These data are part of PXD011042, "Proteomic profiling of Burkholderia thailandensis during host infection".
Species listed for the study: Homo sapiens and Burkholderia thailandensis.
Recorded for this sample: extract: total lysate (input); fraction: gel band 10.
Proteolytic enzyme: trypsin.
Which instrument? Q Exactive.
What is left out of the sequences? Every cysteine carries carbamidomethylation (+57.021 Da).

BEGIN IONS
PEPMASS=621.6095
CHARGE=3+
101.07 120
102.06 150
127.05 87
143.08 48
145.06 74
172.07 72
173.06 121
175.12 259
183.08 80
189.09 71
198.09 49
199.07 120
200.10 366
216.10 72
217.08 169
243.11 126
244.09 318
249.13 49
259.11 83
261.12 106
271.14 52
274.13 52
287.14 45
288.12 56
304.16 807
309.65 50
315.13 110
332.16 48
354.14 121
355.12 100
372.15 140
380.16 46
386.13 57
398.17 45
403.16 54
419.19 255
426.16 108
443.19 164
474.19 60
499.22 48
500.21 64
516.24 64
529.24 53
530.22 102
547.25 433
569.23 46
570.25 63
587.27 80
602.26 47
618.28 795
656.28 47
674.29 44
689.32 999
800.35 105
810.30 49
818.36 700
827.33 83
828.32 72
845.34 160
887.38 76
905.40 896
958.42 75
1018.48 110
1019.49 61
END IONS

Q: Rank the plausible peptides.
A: GDAQAGSSGNLSEAAQDER - 99%

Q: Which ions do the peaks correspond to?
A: 101.07 [immonium Q] | 102.06 [immonium E] | 143.08 [internal AA] | 145.06 [a_2] | 172.07 [internal GN] | 173.06 [b_2] | 175.12 [y_1] | 189.09 [internal SE-CO] | 199.07 [internal SE-H2O] | 200.10 [internal AQ] | 216.10 [a_3] | 217.08 [internal SE] | 244.09 [b_3] | 259.11 [internal SGN] | 271.14 [internal AQA] | 274.13 [y_4++] | 287.14 [y_2-NH3] | 288.12 [internal SEA] | 304.16 [y_2] | 309.65 [y_5++] | 315.13 [internal DAQ] | 354.14 [b_4-H2O] | 355.12 [b_4-NH3] | 372.15 [b_4] | 419.19 [y_3] | 426.16 [b_5-NH3] | 443.19 [b_5] | 500.21 [b_6] | 529.24 [y_4-H2O] | 530.22 [y_4-NH3] | 547.25 [y_4] | 569.23 [b_7-H2O] | 618.28 [y_5] | 689.32 [y_6] | 800.35 [y_7-H2O] | 818.36 [y_7] | 827.33 [b_10-H2O] | 828.32 [b_10-NH3] | 845.34 [b_10] | 887.38 [y_8-H2O] | 905.40 [y_8] | 958.42 [b_11] | 1018.48 [y_9]